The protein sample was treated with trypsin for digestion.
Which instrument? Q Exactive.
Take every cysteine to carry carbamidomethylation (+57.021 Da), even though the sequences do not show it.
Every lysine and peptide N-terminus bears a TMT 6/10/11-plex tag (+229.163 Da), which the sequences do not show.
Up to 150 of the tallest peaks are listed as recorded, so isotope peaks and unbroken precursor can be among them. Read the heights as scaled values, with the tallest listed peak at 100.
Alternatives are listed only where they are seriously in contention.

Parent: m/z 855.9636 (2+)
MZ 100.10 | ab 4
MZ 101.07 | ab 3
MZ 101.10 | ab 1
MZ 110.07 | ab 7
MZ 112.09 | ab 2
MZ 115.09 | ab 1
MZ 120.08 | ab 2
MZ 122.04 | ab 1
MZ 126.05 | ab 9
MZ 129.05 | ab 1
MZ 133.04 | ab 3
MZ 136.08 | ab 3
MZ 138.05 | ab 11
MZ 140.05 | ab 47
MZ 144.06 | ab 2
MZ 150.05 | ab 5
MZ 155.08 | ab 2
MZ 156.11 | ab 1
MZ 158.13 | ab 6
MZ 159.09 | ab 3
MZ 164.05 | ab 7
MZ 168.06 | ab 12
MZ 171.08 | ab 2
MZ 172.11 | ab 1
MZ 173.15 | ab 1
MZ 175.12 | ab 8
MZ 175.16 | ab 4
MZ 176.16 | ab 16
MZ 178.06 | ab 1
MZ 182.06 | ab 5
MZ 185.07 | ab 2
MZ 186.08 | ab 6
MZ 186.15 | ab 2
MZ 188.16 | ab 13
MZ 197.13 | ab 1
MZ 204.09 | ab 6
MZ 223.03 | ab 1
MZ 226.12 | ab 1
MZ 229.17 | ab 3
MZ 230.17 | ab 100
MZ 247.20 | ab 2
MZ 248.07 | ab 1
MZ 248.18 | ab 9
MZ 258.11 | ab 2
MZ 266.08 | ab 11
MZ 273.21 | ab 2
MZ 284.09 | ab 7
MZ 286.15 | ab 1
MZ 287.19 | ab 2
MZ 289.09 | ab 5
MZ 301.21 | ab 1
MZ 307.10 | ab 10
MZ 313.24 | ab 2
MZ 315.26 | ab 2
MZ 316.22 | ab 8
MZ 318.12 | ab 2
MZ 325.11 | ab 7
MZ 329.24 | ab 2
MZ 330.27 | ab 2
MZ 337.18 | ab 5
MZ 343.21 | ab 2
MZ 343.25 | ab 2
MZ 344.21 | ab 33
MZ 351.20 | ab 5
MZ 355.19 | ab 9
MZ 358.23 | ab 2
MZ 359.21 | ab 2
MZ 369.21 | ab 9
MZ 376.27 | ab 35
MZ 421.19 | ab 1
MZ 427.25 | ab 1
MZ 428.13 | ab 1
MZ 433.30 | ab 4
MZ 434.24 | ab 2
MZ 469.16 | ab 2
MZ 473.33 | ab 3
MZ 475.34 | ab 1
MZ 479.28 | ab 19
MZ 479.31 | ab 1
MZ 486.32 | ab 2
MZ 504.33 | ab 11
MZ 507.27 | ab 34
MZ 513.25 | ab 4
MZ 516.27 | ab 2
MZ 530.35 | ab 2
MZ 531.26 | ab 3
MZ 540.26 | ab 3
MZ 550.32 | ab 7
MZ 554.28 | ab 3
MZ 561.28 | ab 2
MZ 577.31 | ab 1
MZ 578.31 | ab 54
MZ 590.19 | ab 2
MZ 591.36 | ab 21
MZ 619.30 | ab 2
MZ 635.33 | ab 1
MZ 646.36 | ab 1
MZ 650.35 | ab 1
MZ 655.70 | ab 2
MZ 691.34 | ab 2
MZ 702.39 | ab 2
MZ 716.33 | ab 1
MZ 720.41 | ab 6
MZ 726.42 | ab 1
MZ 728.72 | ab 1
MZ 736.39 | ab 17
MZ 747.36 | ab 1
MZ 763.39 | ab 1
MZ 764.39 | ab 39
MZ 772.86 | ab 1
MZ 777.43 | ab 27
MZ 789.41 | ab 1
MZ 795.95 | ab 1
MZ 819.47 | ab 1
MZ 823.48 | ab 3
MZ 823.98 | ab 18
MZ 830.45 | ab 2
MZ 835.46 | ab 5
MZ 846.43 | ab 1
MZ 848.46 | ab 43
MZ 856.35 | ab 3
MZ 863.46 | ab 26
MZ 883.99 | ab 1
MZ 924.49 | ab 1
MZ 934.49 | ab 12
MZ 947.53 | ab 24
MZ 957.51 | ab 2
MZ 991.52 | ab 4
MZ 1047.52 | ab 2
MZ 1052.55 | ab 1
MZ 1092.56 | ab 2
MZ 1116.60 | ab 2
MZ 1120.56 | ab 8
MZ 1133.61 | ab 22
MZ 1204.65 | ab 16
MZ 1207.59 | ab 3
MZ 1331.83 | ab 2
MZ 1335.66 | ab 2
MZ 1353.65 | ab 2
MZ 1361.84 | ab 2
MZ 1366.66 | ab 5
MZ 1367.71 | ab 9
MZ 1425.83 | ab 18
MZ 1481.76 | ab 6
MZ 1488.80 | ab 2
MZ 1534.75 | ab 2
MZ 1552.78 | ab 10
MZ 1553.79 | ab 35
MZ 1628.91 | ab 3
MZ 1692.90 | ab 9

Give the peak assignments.
101.07 [Imm-Q], 136.08 [Imm-Y], 159.09 [Imm-W], 230.17 [intact tag], 258.11 [int AGE], 286.15 [int WV], 316.22 [a1], 344.21 [b1], 376.27 [y1], 421.19 [int YAW], 479.28 [a2], 486.32 [y2-H2O], 504.33 [y2], 507.27 [b2], 550.32 [a3], 561.28 [b3-NH3], 578.31 [b3], 591.36 [y3], 702.39 [y4-H2O], 720.41 [y4], 736.39 [a4], 747.36 [b4-NH3], 764.39 [b4], 777.43 [y5], 830.45 [y6-H2O], 835.46 [a5], 846.43 [b5-NH3], 848.46 [y6], 863.46 [b5], 934.49 [b6], 947.53 [y7], 991.52 [b7], 1092.56 [a8], 1120.56 [b8], 1133.61 [y8], 1204.65 [y9], 1207.59 [b9], 1335.66 [b10], 1367.71 [y10]

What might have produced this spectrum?
NYAWVAGESQK
Chance of being right: 99%
Competing matches: nothing close

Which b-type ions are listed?
b1, b2, b3, b4, b5, b6, b7, b8, b9 and b10.